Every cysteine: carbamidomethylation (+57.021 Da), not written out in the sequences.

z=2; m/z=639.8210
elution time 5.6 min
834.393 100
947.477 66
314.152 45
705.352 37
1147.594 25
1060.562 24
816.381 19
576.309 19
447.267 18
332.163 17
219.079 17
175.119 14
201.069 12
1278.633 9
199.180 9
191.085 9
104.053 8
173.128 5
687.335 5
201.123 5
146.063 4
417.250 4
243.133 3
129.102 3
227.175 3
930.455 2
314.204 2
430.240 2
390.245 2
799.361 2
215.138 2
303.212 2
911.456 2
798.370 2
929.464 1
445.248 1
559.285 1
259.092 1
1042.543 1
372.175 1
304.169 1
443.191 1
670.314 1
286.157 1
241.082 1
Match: MSLIEEEGSKR - very high
Mass error: -0.9 ppm
Matched intensity: 97%
Cleavages seen: 10 of 10
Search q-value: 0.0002
Neutral mass: 1277.627 Da
Order taken from the database: none
Peak labels: 175.119 is y1, 303.212 is y2, 390.245 is y3, 447.267 is y4, 576.309 is y5, 705.352 is y6, 834.393 is y7, 947.477 is y8, 1060.562 is y9, 1147.594 is y10, 219.079 is b2, 332.163 is b3, 445.248 is b4, 430.240 is y4-NH3, 559.285 is y5-NH3, 687.335 is y6-H2O, 816.381 is y7-H2O, 929.464 is y8-H2O, 930.455 is y8-NH3, 1042.543 is y9-H2O, 201.069 is b2-H2O, 314.152 is b3-H2O, 191.085 is a2, 304.169 is a3, 417.250 is a4, 1278.633 is precursor, 173.128 is internal-SL-CO, 199.180 is internal-LI-CO, 201.123 is internal-SL, 215.138 is internal-IE-CO, 227.175 is internal-LI, 241.082 is internal-EE-H2O, 243.133 is internal-IE, 259.092 is internal-EE, 372.175 is internal-IEE, 104.053 is Imm-M

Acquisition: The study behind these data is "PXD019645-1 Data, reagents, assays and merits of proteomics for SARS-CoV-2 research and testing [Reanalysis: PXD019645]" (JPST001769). For digestion, trypsin was used. The data come from Orbitrap Fusion Lumos.